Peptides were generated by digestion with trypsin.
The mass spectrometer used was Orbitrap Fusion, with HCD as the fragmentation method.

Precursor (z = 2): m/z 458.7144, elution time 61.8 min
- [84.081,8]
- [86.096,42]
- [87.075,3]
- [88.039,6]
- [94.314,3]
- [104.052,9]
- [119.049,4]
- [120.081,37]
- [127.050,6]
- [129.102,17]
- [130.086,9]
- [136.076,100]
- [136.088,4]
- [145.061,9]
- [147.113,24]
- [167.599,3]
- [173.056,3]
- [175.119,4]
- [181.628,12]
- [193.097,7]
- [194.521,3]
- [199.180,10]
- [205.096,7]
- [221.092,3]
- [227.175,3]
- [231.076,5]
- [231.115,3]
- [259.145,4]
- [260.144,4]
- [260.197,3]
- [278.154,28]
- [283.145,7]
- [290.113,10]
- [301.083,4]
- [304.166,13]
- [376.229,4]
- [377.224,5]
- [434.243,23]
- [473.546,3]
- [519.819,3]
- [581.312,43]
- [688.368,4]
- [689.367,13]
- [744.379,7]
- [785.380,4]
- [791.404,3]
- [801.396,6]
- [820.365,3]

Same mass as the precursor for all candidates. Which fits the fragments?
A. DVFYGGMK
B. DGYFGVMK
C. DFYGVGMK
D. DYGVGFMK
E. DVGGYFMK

B, i.e. DGYFGVMK. The b and y ion matches total 3 for A, 8 for B, 4 for C, 4 for D and 3 for E.

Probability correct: 0.99
Fragment ions: 147.113 (y1) | 278.154 (y2) | 377.224 (y3) | 434.243 (y4) | 581.312 (y5) | 744.379 (y6) | 801.396 (y7) | 173.056 (b2) | 129.102 (y1-H2O) | 130.086 (y1-NH3) | 260.144 (y2-H2O) | 88.039 (a1) | 145.061 (a2) | 193.097 (GY-CO internal) | 205.096 (FG internal) | 221.092 (GY internal) | 231.115 (VM internal) | 304.166 (FGV internal) | 84.081 (Imm-K-NH3) | 104.052 (Imm-M) | 120.081 (Imm-F) | 136.076 (Imm-Y)